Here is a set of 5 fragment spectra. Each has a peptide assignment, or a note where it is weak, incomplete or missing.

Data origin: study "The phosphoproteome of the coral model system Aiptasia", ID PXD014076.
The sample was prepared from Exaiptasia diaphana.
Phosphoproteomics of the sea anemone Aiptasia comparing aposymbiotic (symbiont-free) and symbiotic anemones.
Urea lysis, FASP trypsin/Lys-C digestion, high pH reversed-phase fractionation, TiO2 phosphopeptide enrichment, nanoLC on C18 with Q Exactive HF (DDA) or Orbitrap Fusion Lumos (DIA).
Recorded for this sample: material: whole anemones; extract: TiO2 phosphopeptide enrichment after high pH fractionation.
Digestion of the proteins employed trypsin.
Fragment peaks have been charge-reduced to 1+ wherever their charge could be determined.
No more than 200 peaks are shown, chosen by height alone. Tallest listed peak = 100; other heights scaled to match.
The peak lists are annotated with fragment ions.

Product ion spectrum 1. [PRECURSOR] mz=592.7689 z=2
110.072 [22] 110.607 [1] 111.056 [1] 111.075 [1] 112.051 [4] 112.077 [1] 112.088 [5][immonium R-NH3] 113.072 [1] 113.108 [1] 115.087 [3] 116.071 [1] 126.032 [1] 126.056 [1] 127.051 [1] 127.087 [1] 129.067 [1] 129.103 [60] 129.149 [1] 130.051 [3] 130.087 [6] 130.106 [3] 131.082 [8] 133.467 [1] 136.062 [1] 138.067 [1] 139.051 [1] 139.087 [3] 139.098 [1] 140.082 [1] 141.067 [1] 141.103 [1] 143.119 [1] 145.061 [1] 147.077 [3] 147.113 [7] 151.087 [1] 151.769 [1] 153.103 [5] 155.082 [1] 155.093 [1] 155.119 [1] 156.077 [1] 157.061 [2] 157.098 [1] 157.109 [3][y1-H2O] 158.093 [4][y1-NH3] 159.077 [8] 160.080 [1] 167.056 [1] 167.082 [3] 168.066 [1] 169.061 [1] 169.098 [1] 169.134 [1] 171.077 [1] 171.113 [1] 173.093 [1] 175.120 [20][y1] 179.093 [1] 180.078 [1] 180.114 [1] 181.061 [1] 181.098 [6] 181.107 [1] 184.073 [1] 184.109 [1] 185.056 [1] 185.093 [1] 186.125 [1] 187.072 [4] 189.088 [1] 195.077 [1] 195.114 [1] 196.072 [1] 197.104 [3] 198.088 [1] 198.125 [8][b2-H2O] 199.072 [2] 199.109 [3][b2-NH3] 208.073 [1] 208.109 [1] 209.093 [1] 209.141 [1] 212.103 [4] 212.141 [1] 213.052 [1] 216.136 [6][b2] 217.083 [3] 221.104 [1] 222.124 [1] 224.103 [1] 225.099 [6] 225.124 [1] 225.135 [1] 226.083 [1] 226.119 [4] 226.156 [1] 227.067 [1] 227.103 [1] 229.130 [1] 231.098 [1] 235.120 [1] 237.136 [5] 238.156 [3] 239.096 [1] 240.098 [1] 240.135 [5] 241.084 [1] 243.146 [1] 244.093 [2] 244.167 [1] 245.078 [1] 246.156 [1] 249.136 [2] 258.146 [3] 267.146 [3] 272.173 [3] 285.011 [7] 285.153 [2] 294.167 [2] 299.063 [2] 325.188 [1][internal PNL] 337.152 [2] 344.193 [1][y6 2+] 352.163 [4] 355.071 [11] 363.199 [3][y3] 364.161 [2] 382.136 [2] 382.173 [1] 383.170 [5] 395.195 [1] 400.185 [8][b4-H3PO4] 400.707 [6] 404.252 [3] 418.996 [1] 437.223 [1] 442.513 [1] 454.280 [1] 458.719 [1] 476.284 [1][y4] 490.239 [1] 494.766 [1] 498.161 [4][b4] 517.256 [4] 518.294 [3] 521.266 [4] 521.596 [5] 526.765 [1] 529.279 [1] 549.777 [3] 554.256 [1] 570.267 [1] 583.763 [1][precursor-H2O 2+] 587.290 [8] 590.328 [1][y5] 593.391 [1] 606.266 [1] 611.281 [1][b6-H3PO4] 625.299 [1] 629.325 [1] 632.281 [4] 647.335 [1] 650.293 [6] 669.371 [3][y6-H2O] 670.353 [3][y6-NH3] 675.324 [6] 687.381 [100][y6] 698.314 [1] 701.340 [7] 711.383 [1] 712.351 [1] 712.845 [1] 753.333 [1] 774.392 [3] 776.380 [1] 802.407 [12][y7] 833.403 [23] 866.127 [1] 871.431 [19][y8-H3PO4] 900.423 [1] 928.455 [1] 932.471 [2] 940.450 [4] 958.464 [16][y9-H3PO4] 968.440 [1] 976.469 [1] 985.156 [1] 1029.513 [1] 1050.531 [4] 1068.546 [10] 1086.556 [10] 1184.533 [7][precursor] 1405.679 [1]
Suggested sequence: KSS[Phospho]DPNLSTR [99%]

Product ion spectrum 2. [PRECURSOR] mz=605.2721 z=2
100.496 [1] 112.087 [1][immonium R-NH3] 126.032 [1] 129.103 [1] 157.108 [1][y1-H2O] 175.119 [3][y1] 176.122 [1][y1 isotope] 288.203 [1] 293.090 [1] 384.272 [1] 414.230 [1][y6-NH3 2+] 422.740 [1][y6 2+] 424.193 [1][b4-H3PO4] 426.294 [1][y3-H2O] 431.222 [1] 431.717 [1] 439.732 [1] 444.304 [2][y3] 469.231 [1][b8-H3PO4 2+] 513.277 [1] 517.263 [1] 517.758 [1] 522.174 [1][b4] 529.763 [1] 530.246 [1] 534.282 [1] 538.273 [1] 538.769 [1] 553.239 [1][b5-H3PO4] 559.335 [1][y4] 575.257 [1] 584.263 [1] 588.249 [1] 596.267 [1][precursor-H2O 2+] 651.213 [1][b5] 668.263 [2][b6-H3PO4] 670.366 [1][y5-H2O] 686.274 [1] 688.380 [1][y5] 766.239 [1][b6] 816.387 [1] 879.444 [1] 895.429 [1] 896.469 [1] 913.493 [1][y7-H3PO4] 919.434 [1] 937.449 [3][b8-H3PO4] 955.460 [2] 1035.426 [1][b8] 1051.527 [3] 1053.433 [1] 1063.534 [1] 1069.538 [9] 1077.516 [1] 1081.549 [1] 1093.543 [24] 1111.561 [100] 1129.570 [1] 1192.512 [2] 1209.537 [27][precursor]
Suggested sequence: [Gln->pyro-Glu]-QSS[Phospho]REDLRR [45%] or [Gln->pyro-Glu]-QS[Phospho]SREDLRR [45%]

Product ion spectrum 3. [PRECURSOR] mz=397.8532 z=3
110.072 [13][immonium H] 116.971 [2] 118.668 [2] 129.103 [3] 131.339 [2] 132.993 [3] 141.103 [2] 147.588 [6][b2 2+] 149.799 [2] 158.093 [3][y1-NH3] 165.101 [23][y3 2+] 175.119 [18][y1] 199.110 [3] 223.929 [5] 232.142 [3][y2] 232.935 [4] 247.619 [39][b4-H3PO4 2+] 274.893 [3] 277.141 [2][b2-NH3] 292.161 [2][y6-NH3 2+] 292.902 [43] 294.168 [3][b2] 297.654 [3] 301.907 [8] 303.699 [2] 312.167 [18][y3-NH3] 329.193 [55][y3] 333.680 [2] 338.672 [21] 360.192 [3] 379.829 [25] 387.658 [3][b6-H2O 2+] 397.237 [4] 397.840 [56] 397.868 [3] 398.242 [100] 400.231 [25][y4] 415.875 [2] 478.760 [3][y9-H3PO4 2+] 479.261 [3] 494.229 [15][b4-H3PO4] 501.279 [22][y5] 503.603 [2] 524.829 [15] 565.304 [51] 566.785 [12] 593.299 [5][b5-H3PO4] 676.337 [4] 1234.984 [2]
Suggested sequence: HRMS[Phospho]VTAPGR [99%]

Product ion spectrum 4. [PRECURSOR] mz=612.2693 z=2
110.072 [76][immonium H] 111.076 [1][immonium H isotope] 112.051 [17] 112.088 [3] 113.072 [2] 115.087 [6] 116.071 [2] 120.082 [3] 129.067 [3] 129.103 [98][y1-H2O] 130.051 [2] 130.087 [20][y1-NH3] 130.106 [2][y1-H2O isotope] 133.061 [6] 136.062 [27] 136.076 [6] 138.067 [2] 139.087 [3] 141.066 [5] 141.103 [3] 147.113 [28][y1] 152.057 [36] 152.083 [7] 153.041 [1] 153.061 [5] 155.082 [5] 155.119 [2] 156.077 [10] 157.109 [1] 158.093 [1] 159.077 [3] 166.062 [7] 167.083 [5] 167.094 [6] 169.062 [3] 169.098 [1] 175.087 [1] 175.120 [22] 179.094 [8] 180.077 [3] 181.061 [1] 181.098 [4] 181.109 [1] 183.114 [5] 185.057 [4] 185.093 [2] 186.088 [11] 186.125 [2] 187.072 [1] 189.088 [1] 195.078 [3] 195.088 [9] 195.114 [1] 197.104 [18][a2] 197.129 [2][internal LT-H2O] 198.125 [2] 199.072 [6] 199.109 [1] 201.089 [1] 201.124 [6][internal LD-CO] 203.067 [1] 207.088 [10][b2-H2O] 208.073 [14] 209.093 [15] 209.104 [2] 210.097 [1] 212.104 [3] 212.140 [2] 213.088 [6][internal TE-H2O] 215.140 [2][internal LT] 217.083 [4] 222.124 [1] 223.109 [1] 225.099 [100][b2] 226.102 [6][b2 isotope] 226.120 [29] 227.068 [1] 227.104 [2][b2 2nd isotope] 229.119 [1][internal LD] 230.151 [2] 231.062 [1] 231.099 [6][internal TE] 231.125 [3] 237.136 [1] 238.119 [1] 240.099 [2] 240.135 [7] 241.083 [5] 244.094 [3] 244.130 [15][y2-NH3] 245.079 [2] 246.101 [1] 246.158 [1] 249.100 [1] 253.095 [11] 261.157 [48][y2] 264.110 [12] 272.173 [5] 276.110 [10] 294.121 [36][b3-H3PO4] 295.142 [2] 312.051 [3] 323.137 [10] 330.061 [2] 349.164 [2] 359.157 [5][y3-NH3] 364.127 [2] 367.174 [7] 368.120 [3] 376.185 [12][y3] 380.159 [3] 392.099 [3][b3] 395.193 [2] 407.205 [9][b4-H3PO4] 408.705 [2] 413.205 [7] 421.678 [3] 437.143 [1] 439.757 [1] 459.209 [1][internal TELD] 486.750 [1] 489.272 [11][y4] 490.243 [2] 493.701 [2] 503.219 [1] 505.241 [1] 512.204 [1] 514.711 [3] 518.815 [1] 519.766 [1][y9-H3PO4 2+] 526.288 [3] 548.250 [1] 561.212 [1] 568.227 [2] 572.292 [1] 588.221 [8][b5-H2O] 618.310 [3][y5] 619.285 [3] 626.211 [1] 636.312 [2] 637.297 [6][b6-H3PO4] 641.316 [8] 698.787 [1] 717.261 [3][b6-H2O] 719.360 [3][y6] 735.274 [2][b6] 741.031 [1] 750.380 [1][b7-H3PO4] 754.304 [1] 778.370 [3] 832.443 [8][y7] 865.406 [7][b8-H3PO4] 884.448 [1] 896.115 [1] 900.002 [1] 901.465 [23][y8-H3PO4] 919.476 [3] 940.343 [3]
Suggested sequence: SHS[Phospho]LTELDNK [99%]

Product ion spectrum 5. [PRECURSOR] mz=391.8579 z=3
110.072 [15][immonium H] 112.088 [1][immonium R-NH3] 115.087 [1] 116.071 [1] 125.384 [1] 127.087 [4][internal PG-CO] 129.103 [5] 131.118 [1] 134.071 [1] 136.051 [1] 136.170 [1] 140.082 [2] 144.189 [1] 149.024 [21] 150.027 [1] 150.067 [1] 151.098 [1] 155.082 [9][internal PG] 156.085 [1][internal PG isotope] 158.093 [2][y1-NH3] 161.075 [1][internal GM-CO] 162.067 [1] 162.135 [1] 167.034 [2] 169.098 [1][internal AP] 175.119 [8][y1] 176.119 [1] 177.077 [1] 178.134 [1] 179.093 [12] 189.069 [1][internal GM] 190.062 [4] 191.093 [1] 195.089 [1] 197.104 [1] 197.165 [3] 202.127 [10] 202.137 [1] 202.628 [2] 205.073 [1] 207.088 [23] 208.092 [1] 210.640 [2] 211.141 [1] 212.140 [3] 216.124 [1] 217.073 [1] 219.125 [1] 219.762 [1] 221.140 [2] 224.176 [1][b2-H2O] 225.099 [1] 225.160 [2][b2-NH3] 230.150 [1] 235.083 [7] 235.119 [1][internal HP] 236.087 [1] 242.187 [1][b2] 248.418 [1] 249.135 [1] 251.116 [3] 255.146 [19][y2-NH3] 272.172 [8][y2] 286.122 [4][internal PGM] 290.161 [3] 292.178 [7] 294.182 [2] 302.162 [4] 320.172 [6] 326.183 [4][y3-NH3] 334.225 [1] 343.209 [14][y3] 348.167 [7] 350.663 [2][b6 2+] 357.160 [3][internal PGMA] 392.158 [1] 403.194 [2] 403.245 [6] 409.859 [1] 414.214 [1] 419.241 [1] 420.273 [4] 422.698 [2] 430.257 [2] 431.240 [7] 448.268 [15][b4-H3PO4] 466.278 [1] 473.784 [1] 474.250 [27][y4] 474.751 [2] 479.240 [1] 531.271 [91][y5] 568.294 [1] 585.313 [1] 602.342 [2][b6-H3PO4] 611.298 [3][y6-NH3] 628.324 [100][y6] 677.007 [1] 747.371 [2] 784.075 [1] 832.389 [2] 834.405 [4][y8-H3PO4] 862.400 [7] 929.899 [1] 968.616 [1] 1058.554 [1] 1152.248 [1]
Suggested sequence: KLS[Phospho]HPGMAPR [99%]